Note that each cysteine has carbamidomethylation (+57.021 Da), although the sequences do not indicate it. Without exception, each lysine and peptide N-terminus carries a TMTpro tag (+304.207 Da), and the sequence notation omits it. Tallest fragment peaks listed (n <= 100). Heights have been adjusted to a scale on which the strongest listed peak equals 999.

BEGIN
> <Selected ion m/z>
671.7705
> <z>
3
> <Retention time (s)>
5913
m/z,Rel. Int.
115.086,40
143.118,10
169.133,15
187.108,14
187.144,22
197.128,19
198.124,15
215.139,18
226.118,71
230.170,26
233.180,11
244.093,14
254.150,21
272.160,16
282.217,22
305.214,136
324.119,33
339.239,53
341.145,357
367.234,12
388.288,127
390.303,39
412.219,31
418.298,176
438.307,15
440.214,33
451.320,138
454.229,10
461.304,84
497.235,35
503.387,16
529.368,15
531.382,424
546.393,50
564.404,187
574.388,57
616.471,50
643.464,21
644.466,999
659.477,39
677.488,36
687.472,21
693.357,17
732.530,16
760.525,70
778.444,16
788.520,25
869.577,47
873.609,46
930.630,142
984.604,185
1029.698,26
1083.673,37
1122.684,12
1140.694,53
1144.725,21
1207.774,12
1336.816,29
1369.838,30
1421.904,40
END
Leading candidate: IIIPQDVGLT[Dehydrated]ILK
How sure: fairly high, 90%
Alternatives: nothing close
Modifications: dehydration on T10
Monoisotopic mass: 2012.2895 Da
Error: +0.1 ppm
Explained intensity: 83%
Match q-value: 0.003
Protein's organism: Rattus norvegicus
Order taken from the database: P4-Q5
Ion assignments: 169.133 LT[Dehydrated]-CO internal, 197.128 LT[Dehydrated] internal, 198.124 PQ-CO internal, 226.118 PQ internal, 244.093 QD internal, 254.150 GLT[Dehydrated] internal, 305.214 cleaved tag, 341.145 PQD internal, 367.234 GLT[Dehydrated]I internal, 390.303 a1, 418.298 b1, 440.214 PQDV internal, 451.320 y1, 454.229 IPQD internal, 497.235 PQDVG internal, 503.387 a2, 531.382 b2, 546.393 y2-H2O, 564.404 y2, 616.471 a3, 644.466 b3, 659.477 y3-H2O, 677.488 y3, 760.525 y4, 869.577 b5, 873.609 y5, 930.630 y6, 984.604 b6, 1029.698 y7, 1083.673 b7, 1122.684 b8-H2O, 1140.694 b8, 1144.725 y8, 1336.816 b10, 1369.838 y10

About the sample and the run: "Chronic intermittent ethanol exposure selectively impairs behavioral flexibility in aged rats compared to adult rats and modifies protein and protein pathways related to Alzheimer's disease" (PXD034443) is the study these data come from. Derived from Rattus norvegicus. Experimental condition: material: hippocampus; time: young adult (8 weeks old at start); tmt mix: ethanol gavage and water gavage rats; fraction: 19. The protease here was trypsin. Tandem mass spectra were obtained on Q Exactive HF.